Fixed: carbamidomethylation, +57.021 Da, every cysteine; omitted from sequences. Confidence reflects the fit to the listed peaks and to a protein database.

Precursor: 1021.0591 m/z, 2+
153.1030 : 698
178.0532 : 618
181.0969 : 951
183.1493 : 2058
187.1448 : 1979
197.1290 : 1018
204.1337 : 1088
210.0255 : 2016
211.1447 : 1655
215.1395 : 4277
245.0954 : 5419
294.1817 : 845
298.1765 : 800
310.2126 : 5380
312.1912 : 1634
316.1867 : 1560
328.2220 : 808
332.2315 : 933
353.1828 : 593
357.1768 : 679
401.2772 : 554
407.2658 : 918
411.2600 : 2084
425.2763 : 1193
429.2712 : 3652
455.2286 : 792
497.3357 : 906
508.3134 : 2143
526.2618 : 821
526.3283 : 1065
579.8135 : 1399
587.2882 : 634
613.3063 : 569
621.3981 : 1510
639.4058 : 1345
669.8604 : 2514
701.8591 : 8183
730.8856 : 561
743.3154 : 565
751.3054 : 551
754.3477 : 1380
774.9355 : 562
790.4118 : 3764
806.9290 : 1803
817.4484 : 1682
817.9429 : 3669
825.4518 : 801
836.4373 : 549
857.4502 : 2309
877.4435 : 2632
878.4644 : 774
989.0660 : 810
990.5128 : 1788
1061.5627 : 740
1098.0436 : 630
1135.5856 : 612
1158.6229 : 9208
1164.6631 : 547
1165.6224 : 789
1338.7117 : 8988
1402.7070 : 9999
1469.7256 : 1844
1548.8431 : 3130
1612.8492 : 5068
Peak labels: [(204.13, "y2 +GK"), (332.23, "y3 +K"), (790.41, "y7"), (877.44, "y8 +S"), (990.51, "y9 +L"), (1061.56, "y10 +A"), (1158.62, "y11 +P"), (579.81, "y11++"), (1402.71, "y13 +PM(ox)"), (701.86, "y13++"), (1612.85, "y15 +PI"), (806.93, "y15++"), (857.45, "y16++ +T"), (215.14, "b2 +LT"), (328.22, "b3 +I"), (429.27, "b4 +T"), (526.33, "b5 +P"), (639.41, "b6 +I"), (1164.66, "b11"), (1338.71, "y13-CH4SO"), (669.86, "y13-CH4SO++"), (1548.84, "y15-CH4SO"), (774.94, "y15-CH4SO++"), (825.45, "y16-CH4SO++"), (197.13, "b2-H2O"), (310.21, "b3-H2O"), (411.26, "b4-H2O"), (508.31, "b5-H2O"), (621.40, "b6-H2O"), (187.14, "a2"), (401.28, "a4"), (989.07, "p-CH4SO++"), (183.15, "internal PI-CO"), (211.14, "internal PI"), (245.10, "internal PM(ox)"), (294.18, "internal ITP-H2O"), (298.18, "internal LSP"), (312.19, "internal ITP"), (316.19, "internal TIT"), (425.28, "internal ITPI"), (455.23, "internal PIPM(ox)"), (526.26, "internal PM(ox)PAL"), (587.29, "internal PTMEK"), (613.31, "internal PM(ox)PALS")]
Proposed sequence: LTITPIPM(ox)PALSPTMEKGK (99%)
Theoretical neutral mass: 2040.0999 Da | Intensity explained: 84% | Observed mass: 2040.104 Da

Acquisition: The study's record names Leishmania tarentolae and Trypanosoma cruzi cruzi. Spectrometer: Q Exactive.